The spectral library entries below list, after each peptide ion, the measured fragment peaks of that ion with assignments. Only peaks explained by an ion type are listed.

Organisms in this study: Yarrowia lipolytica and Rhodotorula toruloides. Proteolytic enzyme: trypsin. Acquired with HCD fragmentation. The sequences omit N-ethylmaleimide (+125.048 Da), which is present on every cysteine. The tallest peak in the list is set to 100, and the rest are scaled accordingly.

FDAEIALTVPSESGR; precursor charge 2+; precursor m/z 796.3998
Mz=120.0803 | rel_int=15 | label=immonium F
Mz=187.1431 | rel_int=41 | label=int LT-CO
Mz=215.1380 | rel_int=21 | label=int LT
Mz=263.1053 | rel_int=25 | label=b2
Mz=319.1775 | rel_int=20 | label=y3
Mz=463.1886 | rel_int=21 | label=b4
Mz=632.3025 | rel_int=95 | label=y6
Mz=731.3670 | rel_int=41 | label=y7
Mz=832.4209 | rel_int=78 | label=y8
Mz=945.5102 | rel_int=93 | label=y9
Mz=1016.5399 | rel_int=100 | label=y10
Mz=1129.6205 | rel_int=22 | label=y11
Certainty: 0.99

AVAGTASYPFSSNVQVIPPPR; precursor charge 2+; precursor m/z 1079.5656
Mz=143.1174 | rel_int=1 | label=a2
Mz=272.1711 | rel_int=1 | label=y2
Mz=283.1395 | rel_int=2 | label=int SNV-H2O
Mz=301.1487 | rel_int=2 | label=int SNV
Mz=369.2230 | rel_int=4 | label=y3
Mz=382.2064 | rel_int=3 | label=b5-H2O
Mz=400.2185 | rel_int=2 | label=b5
Mz=449.2479 | rel_int=2 | label=y4-NH3
Mz=453.2447 | rel_int=4 | label=b6-H2O
Mz=466.2759 | rel_int=85 | label=y4
Mz=471.2542 | rel_int=2 | label=b6
Mz=533.2352 | rel_int=3 | label=int PFSSN
Mz=540.2748 | rel_int=5 | label=b7-H2O
Mz=558.2856 | rel_int=3 | label=b7
Mz=579.3604 | rel_int=9 | label=y5
Mz=632.3038 | rel_int=4 | label=int PFSSNV
Mz=678.4290 | rel_int=3 | label=y6
Mz=693.3531 | rel_int=2 | label=a8
Mz=703.3411 | rel_int=7 | label=b8-H2O
Mz=719.3925 | rel_int=4 | label=y13++
Mz=721.3477 | rel_int=4 | label=b8
Mz=800.9261 | rel_int=2 | label=y14++
Mz=806.4851 | rel_int=5 | label=y7
Mz=1019.5967 | rel_int=2 | label=y9
Mz=1106.6240 | rel_int=5 | label=y10
Mz=1193.6569 | rel_int=7 | label=y11
Mz=1340.7242 | rel_int=4 | label=y12
Mz=1352.6315 | rel_int=2 | label=b14
Mz=1420.7452 | rel_int=1 | label=y13-NH3
Mz=1437.7783 | rel_int=100 | label=y13
Mz=1579.7611 | rel_int=2 | label=b16
Mz=1600.8396 | rel_int=11 | label=y14
Mz=1674.8325 | rel_int=2 | label=b17-H2O
Mz=1687.8699 | rel_int=14 | label=y15
Mz=1692.8464 | rel_int=3 | label=b17
Mz=1758.8912 | rel_int=5 | label=y16
Certainty: 0.99

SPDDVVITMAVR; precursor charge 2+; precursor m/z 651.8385
Mz=157.0951 | rel_int=11 | label=a2
Mz=175.1172 | rel_int=7 | label=y1
Mz=185.0901 | rel_int=11 | label=b2
Mz=213.0855 | rel_int=3 | label=int PD
Mz=282.1074 | rel_int=3 | label=b3-H2O
Mz=300.1164 | rel_int=9 | label=b3
Mz=328.1119 | rel_int=11 | label=int PDD
Mz=345.2211 | rel_int=4 | label=y3
Mz=397.1337 | rel_int=5 | label=b4-H2O
Mz=415.1441 | rel_int=34 | label=b4
Mz=427.1812 | rel_int=8 | label=int PDDV
Mz=476.2622 | rel_int=8 | label=y4
Mz=486.2169 | rel_int=18 | label=a5
Mz=496.2022 | rel_int=11 | label=b5-H2O
Mz=514.2131 | rel_int=28 | label=b5
Mz=526.2505 | rel_int=6 | label=int PDDVV
Mz=577.3113 | rel_int=38 | label=y5
Mz=585.2899 | rel_int=5 | label=a6
Mz=595.2750 | rel_int=7 | label=b6-H2O
Mz=608.3222 | rel_int=19 | label=y11++
Mz=613.2813 | rel_int=16 | label=b6
Mz=642.8314 | rel_int=8 | label=precursor-H2O++
Mz=690.3954 | rel_int=68 | label=y6
Mz=726.3682 | rel_int=5 | label=b7
Mz=789.4641 | rel_int=100 | label=y7
Mz=888.5335 | rel_int=23 | label=y8
Mz=1003.5609 | rel_int=21 | label=y9
Mz=1118.5886 | rel_int=29 | label=y10
Mz=1215.6191 | rel_int=2 | label=y11
Certainty: 0.99

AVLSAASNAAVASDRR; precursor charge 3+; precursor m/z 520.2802
Mz=143.1167 | rel_int=23 | label=a2
Mz=171.1115 | rel_int=14 | label=b2
Mz=173.1272 | rel_int=2 | label=int LS-CO
Mz=175.1177 | rel_int=2 | label=y1
Mz=201.1220 | rel_int=3 | label=int LS
Mz=284.1953 | rel_int=3 | label=b3
Mz=331.2186 | rel_int=8 | label=y2
Mz=463.5788 | rel_int=1 | label=y14+++
Mz=480.2521 | rel_int=2 | label=y9++
Mz=523.7691 | rel_int=9 | label=y10++
Mz=559.2881 | rel_int=22 | label=y11++
Mz=587.2908 | rel_int=1 | label=y5-NH3
Mz=594.8064 | rel_int=36 | label=y12++
Mz=629.3171 | rel_int=4 | label=y13-H2O++
Mz=638.3224 | rel_int=96 | label=y13++
Mz=685.8586 | rel_int=6 | label=y14-H2O++
Mz=686.3519 | rel_int=3 | label=y6-NH3
Mz=694.8646 | rel_int=100 | label=y14++
Certainty: 0.99

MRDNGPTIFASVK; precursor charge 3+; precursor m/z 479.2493
Mz=120.0798 | rel_int=18 | label=immonium F
Mz=129.1012 | rel_int=10 | label=y1-H2O
Mz=130.0852 | rel_int=9 | label=y1-NH3
Mz=147.1117 | rel_int=19 | label=y1
Mz=191.1164 | rel_int=4 | label=int FA-CO
Mz=219.1115 | rel_int=7 | label=int FA
Mz=246.1806 | rel_int=8 | label=y2
Mz=271.1211 | rel_int=3 | label=b2-NH3
Mz=276.1617 | rel_int=7 | label=y5++
Mz=287.6219 | rel_int=5 | label=b5++
Mz=288.1343 | rel_int=8 | label=int FAS-H2O
Mz=306.1443 | rel_int=5 | label=int FAS
Mz=327.6354 | rel_int=5 | label=b6-NH3++
Mz=333.2119 | rel_int=16 | label=y3
Mz=377.6687 | rel_int=6 | label=b7-H2O++
Mz=378.1617 | rel_int=6 | label=b7-NH3++
Mz=386.2390 | rel_int=5 | label=y4-H2O
Mz=403.1774 | rel_int=5 | label=b3
Mz=404.2490 | rel_int=34 | label=y4
Mz=431.7547 | rel_int=8 | label=y8++
Mz=434.2094 | rel_int=8 | label=b8-H2O++
Mz=473.2459 | rel_int=42 | label=precursor-H2O+++
Mz=507.7431 | rel_int=4 | label=b9-H2O++
Mz=517.2179 | rel_int=13 | label=b4
Mz=546.2444 | rel_int=11 | label=a5
Mz=551.3176 | rel_int=100 | label=y5
Mz=556.2280 | rel_int=8 | label=b5-H2O
Mz=557.2142 | rel_int=7 | label=b5-NH3
Mz=574.2389 | rel_int=75 | label=b5
Mz=664.4014 | rel_int=34 | label=y6
Mz=744.3422 | rel_int=6 | label=a7
Mz=747.4384 | rel_int=4 | label=y7-H2O
Mz=754.3292 | rel_int=26 | label=b7-H2O
Mz=765.4488 | rel_int=30 | label=y7
Mz=772.3393 | rel_int=31 | label=b7
Mz=857.4266 | rel_int=7 | label=a8
Mz=867.4130 | rel_int=6 | label=b8-H2O
Mz=885.4214 | rel_int=9 | label=b8
Certainty: 0.99

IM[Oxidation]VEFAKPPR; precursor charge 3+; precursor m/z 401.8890
Mz=120.0797 | rel_int=14 | label=immonium F
Mz=158.0914 | rel_int=5 | label=y1-NH3
Mz=175.1177 | rel_int=50 | label=y1
Mz=185.1144 | rel_int=11 | label=y3++
Mz=197.1274 | rel_int=7 | label=b2-CH4SO
Mz=255.1448 | rel_int=5 | label=y2-NH3
Mz=261.1258 | rel_int=12 | label=b2
Mz=272.1702 | rel_int=12 | label=y2
Mz=351.2130 | rel_int=7 | label=y3-H2O
Mz=352.1965 | rel_int=9 | label=y3-NH3
Mz=358.2137 | rel_int=26 | label=y6++
Mz=369.2232 | rel_int=100 | label=y3
Mz=376.1518 | rel_int=12 | label=int M[Oxidation]VE
Mz=380.5558 | rel_int=28 | label=precursor-CH4SO+++
Mz=413.7292 | rel_int=7 | label=y7-H2O++
Mz=422.7363 | rel_int=14 | label=y7++
Mz=472.2704 | rel_int=41 | label=y8++
Mz=497.3186 | rel_int=19 | label=y4
Mz=513.7894 | rel_int=39 | label=y9-CH4SO++
Mz=545.7880 | rel_int=51 | label=y9++
Mz=568.3553 | rel_int=23 | label=y5
Mz=643.3388 | rel_int=6 | label=b6-CH4SO
Mz=715.4227 | rel_int=33 | label=y6
Mz=844.4653 | rel_int=32 | label=y7
Certainty: 0.99